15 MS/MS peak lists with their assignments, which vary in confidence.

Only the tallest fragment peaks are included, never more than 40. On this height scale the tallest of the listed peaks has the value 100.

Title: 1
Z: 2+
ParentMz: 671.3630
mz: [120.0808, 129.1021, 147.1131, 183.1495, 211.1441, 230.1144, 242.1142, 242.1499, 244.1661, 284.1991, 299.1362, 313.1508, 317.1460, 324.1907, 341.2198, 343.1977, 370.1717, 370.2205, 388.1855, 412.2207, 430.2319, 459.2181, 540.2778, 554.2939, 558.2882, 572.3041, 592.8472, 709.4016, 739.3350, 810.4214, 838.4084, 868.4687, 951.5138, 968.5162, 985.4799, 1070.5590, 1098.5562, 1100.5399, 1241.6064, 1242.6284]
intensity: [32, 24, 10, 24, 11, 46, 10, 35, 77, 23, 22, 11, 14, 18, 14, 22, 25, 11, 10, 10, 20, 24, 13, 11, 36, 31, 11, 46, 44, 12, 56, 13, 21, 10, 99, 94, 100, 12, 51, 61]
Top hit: unassigned

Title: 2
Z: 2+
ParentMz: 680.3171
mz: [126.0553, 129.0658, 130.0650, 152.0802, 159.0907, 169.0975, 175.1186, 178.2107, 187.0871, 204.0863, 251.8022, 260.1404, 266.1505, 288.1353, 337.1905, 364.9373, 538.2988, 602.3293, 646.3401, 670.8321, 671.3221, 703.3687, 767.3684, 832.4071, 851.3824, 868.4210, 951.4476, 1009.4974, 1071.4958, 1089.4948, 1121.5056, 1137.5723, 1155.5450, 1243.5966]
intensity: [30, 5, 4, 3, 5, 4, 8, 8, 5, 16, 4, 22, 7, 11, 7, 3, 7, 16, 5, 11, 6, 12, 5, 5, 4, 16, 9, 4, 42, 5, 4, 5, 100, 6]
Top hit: not identified

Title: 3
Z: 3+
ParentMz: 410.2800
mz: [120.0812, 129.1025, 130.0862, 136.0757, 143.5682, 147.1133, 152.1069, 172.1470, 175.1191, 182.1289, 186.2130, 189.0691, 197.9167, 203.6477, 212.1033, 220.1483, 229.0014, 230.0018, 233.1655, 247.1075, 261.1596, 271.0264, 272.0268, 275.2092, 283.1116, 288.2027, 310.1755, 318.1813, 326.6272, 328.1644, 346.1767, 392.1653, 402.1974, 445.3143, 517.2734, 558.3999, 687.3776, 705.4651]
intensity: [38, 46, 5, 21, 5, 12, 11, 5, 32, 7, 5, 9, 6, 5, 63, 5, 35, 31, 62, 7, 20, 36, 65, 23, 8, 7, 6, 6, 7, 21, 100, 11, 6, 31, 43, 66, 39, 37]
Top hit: no confident match

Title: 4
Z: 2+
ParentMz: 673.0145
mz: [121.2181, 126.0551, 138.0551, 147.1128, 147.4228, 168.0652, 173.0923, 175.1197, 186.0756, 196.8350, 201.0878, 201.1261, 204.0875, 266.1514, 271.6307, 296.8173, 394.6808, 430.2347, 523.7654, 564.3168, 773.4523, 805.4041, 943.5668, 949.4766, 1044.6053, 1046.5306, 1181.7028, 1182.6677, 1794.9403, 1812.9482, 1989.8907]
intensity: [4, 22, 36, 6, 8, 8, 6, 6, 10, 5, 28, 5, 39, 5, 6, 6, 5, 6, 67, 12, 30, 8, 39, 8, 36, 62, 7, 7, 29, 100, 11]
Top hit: unidentified

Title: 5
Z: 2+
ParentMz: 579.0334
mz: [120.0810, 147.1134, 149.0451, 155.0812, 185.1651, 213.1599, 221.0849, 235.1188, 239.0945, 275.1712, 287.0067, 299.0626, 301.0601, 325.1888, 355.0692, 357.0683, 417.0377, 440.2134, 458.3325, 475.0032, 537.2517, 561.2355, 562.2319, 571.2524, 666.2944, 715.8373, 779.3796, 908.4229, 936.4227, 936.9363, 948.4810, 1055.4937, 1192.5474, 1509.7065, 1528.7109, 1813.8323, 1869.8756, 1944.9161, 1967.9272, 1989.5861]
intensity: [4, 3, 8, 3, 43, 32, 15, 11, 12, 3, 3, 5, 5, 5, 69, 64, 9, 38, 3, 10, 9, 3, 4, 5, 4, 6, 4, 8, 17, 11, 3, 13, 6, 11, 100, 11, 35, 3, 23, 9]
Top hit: unidentified

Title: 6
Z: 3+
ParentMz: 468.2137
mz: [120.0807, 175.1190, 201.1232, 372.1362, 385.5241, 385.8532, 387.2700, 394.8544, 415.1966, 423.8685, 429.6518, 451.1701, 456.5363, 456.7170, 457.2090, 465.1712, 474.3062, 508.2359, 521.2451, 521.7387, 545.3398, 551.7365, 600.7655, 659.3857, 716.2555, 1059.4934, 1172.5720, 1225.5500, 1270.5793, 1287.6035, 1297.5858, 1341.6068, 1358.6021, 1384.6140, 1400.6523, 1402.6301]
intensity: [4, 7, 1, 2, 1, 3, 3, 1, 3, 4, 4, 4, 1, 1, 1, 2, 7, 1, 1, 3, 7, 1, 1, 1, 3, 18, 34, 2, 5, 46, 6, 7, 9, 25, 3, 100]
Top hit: DIDFPNFDTYR
Confidence in the match: unlikely, 30%
What each peak is:
120.0807  Imm-F
175.1190  y(1)
201.1232  a(2)
456.7170  y(7)(2+)
521.2451  y(8)-18(2+)
521.7387  y(8)-17(2+)
1059.4934  y(8)
1270.5793  y(10)-17
1287.6035  y(10)
1402.6301  precursor

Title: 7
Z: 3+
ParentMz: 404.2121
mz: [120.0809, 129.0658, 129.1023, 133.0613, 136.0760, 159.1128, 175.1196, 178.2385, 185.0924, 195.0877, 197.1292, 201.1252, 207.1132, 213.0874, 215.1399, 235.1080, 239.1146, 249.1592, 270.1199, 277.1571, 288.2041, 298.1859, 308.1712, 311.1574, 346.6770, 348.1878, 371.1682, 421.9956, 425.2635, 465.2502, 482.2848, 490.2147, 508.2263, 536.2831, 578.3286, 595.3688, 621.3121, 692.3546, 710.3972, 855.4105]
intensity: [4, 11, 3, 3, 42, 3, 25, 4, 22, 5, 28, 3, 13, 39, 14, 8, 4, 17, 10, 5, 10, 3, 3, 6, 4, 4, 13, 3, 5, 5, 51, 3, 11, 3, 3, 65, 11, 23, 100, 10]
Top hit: no confident match

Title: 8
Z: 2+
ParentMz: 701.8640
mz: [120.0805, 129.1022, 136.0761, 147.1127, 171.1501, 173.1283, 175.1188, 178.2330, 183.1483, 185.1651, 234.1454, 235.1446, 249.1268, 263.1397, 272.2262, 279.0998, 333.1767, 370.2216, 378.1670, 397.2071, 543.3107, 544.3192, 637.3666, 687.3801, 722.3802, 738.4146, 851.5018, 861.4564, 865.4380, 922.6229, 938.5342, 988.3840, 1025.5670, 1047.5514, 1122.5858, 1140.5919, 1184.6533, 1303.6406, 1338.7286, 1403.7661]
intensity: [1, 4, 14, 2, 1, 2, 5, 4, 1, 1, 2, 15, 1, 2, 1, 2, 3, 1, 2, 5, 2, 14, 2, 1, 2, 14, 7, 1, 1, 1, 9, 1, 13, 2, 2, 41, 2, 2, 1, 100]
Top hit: not identified

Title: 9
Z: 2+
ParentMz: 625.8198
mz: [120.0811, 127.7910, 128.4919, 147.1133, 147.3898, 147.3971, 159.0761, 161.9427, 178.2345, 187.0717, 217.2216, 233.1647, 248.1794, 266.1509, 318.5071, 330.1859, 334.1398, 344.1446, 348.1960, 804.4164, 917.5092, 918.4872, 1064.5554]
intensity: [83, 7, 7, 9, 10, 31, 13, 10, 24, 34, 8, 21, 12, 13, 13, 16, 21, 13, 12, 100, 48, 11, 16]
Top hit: not identified

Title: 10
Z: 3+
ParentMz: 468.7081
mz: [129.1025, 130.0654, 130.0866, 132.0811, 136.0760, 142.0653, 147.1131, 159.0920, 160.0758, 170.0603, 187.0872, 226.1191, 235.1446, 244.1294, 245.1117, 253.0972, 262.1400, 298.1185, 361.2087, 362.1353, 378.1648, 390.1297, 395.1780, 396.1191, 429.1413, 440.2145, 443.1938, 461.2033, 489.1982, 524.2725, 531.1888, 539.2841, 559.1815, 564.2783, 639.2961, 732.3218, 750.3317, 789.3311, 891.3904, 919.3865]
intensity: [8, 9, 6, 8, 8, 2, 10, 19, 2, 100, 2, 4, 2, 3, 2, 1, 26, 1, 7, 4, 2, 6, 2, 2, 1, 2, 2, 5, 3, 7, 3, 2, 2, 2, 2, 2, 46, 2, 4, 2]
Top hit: no reliable match

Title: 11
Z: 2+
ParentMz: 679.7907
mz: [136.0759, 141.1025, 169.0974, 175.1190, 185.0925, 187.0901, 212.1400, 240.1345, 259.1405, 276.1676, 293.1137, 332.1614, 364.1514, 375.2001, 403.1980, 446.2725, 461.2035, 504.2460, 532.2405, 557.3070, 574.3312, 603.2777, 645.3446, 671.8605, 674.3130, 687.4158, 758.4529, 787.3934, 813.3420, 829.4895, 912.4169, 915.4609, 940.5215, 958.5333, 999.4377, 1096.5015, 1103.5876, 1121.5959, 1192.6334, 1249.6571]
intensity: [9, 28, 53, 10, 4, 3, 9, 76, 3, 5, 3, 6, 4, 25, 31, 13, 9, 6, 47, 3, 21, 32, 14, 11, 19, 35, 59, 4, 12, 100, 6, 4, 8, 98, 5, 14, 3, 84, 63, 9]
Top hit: MMPSVGTMMMSR
Confidence in the match: likely, 80%
What each peak is:
175.1190  y(1)
813.3420  y(7)
912.4169  y(8)
999.4377  y(9)
1096.5015  y(10)

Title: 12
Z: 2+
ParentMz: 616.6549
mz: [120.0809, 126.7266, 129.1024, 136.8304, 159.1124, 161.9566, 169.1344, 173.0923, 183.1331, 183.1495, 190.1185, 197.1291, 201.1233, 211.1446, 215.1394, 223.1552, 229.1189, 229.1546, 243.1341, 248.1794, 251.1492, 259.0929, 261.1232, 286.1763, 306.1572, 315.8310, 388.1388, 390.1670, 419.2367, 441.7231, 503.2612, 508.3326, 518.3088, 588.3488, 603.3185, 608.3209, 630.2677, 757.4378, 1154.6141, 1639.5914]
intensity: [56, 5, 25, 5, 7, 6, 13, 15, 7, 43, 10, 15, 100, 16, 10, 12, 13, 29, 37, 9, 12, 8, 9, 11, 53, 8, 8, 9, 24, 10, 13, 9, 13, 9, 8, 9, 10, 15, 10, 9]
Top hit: not identified

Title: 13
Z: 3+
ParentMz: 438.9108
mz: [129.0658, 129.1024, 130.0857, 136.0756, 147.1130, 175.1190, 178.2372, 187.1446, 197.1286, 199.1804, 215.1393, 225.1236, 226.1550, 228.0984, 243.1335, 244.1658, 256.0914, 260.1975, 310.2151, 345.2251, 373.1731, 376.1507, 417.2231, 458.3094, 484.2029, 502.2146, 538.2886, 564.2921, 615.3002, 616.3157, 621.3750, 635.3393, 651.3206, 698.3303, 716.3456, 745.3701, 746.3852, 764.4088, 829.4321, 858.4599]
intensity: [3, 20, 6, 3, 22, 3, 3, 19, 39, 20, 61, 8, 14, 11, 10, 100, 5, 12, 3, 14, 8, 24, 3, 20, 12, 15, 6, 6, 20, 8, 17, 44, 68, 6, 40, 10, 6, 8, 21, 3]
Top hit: unassigned

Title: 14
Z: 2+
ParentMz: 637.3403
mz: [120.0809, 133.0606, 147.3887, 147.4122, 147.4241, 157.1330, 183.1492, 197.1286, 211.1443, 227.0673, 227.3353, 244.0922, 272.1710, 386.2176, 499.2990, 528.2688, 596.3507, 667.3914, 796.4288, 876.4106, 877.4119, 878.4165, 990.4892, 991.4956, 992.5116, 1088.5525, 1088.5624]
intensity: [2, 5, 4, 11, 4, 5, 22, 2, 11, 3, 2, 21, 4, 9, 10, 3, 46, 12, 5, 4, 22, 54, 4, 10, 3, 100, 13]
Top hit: unknown

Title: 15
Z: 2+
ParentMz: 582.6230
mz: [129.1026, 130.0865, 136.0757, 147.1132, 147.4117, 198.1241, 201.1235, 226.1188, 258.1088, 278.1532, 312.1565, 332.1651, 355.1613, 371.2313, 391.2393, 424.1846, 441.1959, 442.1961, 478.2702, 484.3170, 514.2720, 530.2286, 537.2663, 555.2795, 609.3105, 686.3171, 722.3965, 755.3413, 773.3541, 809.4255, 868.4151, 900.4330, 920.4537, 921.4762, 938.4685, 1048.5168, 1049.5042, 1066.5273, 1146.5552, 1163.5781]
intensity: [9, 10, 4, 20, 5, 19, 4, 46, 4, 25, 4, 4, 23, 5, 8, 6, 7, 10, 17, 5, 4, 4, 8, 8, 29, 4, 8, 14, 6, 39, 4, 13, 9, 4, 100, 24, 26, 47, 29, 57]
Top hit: no peptide assigned

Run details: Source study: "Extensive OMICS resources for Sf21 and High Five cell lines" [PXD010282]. The study's record names Spodoptera frugiperda and Trichoplusia ni. Proteolytic enzyme: trypsin. Processing: isotope clusters collapsed and converted to charge 1; other peaks left as measured.